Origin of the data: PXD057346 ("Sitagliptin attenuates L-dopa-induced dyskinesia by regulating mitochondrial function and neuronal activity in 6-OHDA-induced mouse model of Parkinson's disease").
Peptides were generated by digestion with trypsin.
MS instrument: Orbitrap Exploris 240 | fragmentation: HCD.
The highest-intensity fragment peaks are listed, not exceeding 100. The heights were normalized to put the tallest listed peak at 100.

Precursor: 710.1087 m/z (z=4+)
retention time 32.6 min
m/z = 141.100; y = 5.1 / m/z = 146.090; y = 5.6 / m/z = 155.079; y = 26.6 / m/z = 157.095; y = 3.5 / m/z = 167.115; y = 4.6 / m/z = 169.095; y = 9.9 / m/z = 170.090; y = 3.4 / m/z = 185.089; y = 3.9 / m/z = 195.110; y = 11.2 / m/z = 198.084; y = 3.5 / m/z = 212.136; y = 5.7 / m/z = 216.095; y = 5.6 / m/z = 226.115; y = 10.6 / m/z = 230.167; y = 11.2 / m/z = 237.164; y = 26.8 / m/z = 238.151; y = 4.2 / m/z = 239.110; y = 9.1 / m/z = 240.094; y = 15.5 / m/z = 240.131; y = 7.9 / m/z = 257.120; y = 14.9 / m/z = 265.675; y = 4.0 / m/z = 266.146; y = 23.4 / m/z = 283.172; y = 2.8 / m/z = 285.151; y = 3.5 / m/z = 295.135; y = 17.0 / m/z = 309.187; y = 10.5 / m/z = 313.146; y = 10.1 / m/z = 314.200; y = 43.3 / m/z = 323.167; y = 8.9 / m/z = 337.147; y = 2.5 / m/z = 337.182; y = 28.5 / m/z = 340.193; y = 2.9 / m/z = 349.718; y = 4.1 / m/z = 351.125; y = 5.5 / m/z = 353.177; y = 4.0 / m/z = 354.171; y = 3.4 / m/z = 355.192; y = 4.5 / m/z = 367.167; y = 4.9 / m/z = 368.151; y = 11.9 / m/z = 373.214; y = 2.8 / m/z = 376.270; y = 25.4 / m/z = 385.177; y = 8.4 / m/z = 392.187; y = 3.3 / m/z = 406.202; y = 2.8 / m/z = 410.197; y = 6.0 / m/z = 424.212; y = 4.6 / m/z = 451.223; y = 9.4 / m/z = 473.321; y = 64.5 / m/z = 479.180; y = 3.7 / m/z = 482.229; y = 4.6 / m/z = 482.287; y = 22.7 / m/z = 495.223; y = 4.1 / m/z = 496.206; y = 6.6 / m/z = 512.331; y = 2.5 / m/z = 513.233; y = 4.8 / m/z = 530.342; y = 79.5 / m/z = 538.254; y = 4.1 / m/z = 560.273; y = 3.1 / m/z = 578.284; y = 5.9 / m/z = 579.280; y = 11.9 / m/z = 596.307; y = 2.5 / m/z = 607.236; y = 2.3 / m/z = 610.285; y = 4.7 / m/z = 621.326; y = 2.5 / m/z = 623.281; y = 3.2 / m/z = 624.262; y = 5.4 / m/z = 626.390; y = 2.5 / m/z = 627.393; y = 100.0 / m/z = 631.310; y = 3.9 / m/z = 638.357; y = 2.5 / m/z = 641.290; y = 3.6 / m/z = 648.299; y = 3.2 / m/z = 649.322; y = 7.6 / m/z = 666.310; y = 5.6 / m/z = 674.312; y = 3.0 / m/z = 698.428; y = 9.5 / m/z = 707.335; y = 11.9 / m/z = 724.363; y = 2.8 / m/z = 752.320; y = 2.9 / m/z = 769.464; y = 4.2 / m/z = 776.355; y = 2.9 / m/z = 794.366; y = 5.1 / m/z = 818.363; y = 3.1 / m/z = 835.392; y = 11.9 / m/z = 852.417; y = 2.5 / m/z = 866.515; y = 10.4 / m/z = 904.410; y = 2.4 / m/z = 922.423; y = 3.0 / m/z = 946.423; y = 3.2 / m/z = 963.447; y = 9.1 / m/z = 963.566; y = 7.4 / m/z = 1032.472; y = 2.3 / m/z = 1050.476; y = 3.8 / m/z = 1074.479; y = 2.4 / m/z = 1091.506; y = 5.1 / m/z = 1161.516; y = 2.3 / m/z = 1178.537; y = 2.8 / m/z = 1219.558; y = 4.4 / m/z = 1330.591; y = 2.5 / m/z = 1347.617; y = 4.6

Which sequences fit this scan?
GGTPPQQQQQQQQQPGASPPAAPGPK[TMT6plex] (prob. 99%)

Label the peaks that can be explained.
141.100 internal-PA-CO; 155.079 internal-PG; 157.095 internal-SP-CO; 167.115 internal-PP-CO; 169.095 internal-PA; 185.089 internal-SP; 195.110 internal-PP; 198.084 b3-H2O; 216.095 b3; 226.115 internal-PQ; 230.167 tag ion; 237.164 y2++; 240.131 internal-PAA; 257.120 internal-QQ; 265.675 y3++; 266.146 internal-PPA; 285.151 a4; 295.135 b4-H2O; 313.146 b4; 314.200 y4++; 323.167 internal-PPQ; 337.182 internal-PPAA; 349.718 y5++; 353.177 internal-GTPP; 354.171 internal-PQQ; 376.270 y1; 385.177 internal-QQQ; 392.187 b5-H2O; 410.197 b5; 424.212 internal-TPPQ; 451.223 internal-PPQQ; 473.321 y2; 482.229 internal-PQQQ; 482.287 y8++; 512.331 y3-H2O; 513.233 internal-QQQQ; 530.342 y3; 538.254 b6; 579.280 internal-PPQQQ; 610.285 internal-PQQQQ; 627.393 y4; 638.357 y12++; 648.299 b7-H2O; 666.310 b7; 698.428 y5; 707.335 internal-PPQQQQ; 769.464 y6; 776.355 b8-H2O; 794.366 b8; 866.515 y7; 904.410 b9-H2O; 922.423 b9; 963.566 y8; 1032.472 b10-H2O; 1050.476 b10; 1161.516 b11-NH3; 1178.537 b11

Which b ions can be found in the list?
b3, b4, b5, b6, b7, b8, b9, b10 and b11.

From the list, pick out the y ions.
y1, y2, y3, y4, y5, y6, y7, y8 and y12.

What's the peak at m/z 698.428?
That's y5 at m/z 698.428, in other words the last 5 residues (APGPK), charge 1+.